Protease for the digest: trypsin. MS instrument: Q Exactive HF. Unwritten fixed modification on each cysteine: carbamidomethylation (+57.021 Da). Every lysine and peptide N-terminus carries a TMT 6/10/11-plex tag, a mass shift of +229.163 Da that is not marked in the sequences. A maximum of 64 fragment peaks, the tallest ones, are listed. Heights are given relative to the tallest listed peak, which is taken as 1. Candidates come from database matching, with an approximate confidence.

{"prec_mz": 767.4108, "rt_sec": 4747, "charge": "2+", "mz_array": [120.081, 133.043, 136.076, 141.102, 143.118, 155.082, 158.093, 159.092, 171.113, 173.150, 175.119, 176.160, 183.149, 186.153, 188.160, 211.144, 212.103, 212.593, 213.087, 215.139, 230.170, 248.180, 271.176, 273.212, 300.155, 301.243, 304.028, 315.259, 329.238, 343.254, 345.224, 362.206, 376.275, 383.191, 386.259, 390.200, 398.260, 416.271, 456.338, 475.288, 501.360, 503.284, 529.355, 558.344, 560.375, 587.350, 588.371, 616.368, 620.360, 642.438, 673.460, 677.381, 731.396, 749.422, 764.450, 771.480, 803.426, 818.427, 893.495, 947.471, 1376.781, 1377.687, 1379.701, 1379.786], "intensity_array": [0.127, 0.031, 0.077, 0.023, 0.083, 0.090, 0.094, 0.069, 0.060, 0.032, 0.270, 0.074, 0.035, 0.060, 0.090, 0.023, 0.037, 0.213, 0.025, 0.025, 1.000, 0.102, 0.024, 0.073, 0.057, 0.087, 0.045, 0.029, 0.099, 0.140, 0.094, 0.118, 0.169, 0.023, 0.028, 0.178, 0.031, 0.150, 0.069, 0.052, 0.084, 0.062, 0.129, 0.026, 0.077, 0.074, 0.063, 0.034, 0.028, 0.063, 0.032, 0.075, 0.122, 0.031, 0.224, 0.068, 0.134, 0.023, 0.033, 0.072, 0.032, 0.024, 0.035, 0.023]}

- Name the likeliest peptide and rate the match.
  CILDSELEGIR
Assignment confidence: 0.99

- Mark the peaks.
  175.119 y1 | 345.224 y3 | 587.350 y5 | 803.426 y7 | 390.200 b1 | 503.284 b2 | 616.368 b3 | 731.396 b4 | 818.427 b5 | 947.471 b6 | 158.093 y1-NH3 | 271.176 y2-NH3 | 362.206 a1 | 475.288 a2 | 588.371 a3 | 300.155 LEG internal | 133.043 immonium C(cam) | 230.170 whole tag

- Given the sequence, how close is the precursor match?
  Error in ppm: -0.1 (calculated m/z 767.4108).

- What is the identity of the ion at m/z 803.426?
  Assignment for m/z 803.426: y7, i.e. the last 7 residues (SELEGIR), charge 1+.